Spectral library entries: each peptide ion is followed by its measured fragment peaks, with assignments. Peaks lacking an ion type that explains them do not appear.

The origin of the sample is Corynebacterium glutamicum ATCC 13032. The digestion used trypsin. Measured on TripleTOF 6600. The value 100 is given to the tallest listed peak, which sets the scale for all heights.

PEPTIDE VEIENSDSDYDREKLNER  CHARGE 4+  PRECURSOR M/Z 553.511
    102.057 : 53 = Imm-E
    112.088 : 12 = Imm-R-17
    136.077 : 36 = Imm-Y
    158.094 : 18 = y1-17
    175.120 : 79 = y1
    185.058 : 13 = internal SD-18
    201.124 : 100 = a2
    203.066 : 14 = internal SD
    215.141 : 93 = internal EI-28
    229.119 : 88 = b2
    243.134 : 15 = internal EI
    304.166 : 12 = y2
    401.181 : 18 = y3-17
    418.203 : 25 = y3
    531.286 : 51 = y4
    642.354 : 13 = y5-17
    659.384 : 31 = y5
    788.419 : 47 = y6
    926.906 : 12 = y15-17^2
    927.517 : 10 = y7-17
    944.530 : 57 = y7
    1042.528 : 17 = y8-17
    1205.593 : 21 = y9-17
    1222.633 : 89 = y9
    1337.649 : 16 = y10
    1407.672 : 16 = y11-17
    1424.680 : 60 = y11
    1521.695 : 14 = y12-18
    1626.740 : 22 = y13
    1723.769 : 19 = y14-17
    1740.779 : 22 = y14
Certainty: 0.99

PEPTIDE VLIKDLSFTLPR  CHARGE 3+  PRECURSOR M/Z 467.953
    120.079 : 100 = Imm-F
    158.091 : 30 = y1-17
    175.116 : 40 = y1
    185.163 : 40 = a2
    213.162 : 25 = b2
    255.145 : 45 = y2-17
    272.169 : 93 = y2
    385.245 : 30 = b7^2
    486.305 : 97 = y4
    633.378 : 80 = y5
    720.399 : 15 = y6
    833.488 : 55 = y7
    930.498 : 25 = y8-18
    948.517 : 45 = y8
    1076.614 : 25 = y9
Certainty: 0.99

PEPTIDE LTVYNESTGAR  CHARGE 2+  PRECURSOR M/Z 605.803
    136.075 : 66 = Imm-Y
    175.118 : 58 = y1
    197.132 : 89 = b2-18
    491.250 : 45 = y5
    620.301 : 51 = y6
    717.309 : 32 = y7-17
    734.330 : 98 = y7
    879.390 : 21 = y8-18
    897.398 : 100 = y8
    996.462 : 21 = y9
    1097.516 : 45 = y10
Certainty: 0.99

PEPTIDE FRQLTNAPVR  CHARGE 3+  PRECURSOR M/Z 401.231
    120.082 : 68 = Imm-F
    158.093 : 18 = y1-17
    175.121 : 86 = y1
    257.158 : 13 = y2-17
    274.190 : 37 = y2
    287.152 : 38 = b2-17
    304.178 : 33 = b2
    353.227 : 14 = y3-18
    354.214 : 14 = y3-17
    371.239 : 100 = y3
    404.247 : 24 = a3
    432.235 : 38 = b3
    442.277 : 25 = y4
    517.325 : 34 = a4
    539.287 : 19 = y5-17
    545.316 : 24 = b4
    556.324 : 56 = y5
    628.359 : 11 = b5-18
    640.346 : 13 = y6-17
    760.409 : 23 = b6
Certainty: 0.99